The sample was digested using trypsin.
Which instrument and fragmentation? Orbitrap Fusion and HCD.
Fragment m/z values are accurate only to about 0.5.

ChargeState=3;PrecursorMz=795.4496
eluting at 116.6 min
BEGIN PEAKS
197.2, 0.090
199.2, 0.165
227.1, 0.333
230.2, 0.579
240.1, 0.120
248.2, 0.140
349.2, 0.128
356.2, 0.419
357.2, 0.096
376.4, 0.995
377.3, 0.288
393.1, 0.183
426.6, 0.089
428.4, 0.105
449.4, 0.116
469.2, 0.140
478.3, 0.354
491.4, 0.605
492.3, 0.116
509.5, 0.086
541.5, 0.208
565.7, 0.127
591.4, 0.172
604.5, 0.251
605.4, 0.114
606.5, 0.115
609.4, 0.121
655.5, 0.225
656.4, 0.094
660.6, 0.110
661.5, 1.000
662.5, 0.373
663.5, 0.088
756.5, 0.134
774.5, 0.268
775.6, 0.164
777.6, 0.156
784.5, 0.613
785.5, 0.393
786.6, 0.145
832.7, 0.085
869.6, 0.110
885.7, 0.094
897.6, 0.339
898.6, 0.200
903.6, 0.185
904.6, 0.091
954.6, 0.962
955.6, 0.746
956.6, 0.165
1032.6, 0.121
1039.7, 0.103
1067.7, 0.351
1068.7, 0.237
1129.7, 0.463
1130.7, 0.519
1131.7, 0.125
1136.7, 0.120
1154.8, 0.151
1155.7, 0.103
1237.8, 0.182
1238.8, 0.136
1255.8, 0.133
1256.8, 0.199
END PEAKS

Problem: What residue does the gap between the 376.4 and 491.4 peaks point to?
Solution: Spacing 115.0 -> aspartate (D), residue mass 115.0.

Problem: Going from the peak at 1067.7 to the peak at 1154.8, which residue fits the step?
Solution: The spacing comes out at 87.1. That corresponds to serine (S), residue mass 87.0.

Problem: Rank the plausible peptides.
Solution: (tmt)-PTLNELGISTPEELGLDK(tmt)
Probability correct: 99%

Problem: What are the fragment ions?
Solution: y1 = 376.4 | y2 = 491.4 | y3 = 604.5 | y4 = 661.5 | y5 = 774.5 | y6 = 903.6 | y7 = 1032.6 | y8 = 1129.7 | b2 = 428.4 | b3 = 541.5 | b4 = 655.5 | b5 = 784.5 | b6 = 897.6 | b7 = 954.6 | b8 = 1067.7 | b9 = 1154.8 | b10 = 1255.8 | b10-H2O = 1237.8 | a6 = 869.6 | a8 = 1039.7 | y5-H2O or a5 = 756.5 | y1 13C = 377.3 | y2 13C = 492.3 | y3 13C = 605.4 | b4 13C = 656.4 | y4 13C = 662.5 | y5 13C = 775.6 | b5 13C = 785.5 | b6 13C = 898.6 | y6 13C = 904.6 | b7 13C = 955.6 | b8 13C = 1068.7 | b9 13C = 1155.7 | b10-H2O 13C = 1238.8

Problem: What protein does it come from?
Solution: Cytochrome c oxidase subunit 5A, mitochondrial (COX5A, P20674), residues 132 to 149.

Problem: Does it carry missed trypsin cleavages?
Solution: There are none.

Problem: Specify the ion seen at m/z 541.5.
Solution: For m/z 541.5, the assignment is b3: the first 3 residues (PTL), charge 1+.